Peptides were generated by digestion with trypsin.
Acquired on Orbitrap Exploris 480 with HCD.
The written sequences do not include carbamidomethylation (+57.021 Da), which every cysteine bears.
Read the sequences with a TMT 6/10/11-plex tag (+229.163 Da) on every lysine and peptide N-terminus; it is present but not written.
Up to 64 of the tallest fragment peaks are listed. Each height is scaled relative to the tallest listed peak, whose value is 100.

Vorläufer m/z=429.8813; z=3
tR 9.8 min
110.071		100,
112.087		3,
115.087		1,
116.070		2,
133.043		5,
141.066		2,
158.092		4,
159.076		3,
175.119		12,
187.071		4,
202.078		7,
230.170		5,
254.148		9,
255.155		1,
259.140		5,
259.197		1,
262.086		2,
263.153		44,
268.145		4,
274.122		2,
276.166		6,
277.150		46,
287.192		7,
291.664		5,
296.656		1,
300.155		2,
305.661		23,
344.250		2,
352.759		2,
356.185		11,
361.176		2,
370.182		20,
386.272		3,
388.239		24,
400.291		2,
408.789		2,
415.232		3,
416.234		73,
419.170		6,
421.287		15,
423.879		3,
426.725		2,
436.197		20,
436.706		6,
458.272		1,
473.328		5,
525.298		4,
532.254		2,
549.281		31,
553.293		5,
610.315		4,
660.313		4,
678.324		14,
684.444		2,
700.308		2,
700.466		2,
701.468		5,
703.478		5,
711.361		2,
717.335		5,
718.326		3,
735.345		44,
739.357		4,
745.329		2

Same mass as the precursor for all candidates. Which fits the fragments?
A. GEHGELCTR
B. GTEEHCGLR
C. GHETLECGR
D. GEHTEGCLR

Choice A (GEHGELCTR).

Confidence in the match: 0.99
Fragment matches: 110.071 -> immonium H, 416.234 -> b2, 277.150 -> b3 2+, 735.345 -> y6, 549.281 -> y4, 388.239 -> a2, 305.661 -> b4 2+, 436.197 -> y3, 370.182 -> b5 2+, 678.324 -> y5, 175.119 -> y1, 287.192 -> b1, 276.166 -> y2, 419.170 -> y3-NH3, 436.706 -> y7 2+, 133.043 -> immonium C(cam), 717.335 -> y6-H2O, 553.293 -> b3, 230.170 -> intact tag, 259.140 -> y2-NH3, 525.298 -> a3, 739.357 -> b5, 268.145 -> b3-H2O 2+, 187.071 -> GE internal, 610.315 -> b4, 158.092 -> y1-NH3, 660.313 -> y5-H2O, 159.076 -> GE-CO internal, 423.879 -> parent-H2O 3+, 112.087 -> immonium R-NH3, 426.725 -> b6 2+, 532.254 -> y4-NH3, 262.086 -> CT internal, 711.361 -> a5, 274.122 -> LC internal, 300.155 -> GEL internal, 361.176 -> b5-H2O 2+, 259.197 -> a1, 296.656 -> b4-H2O 2+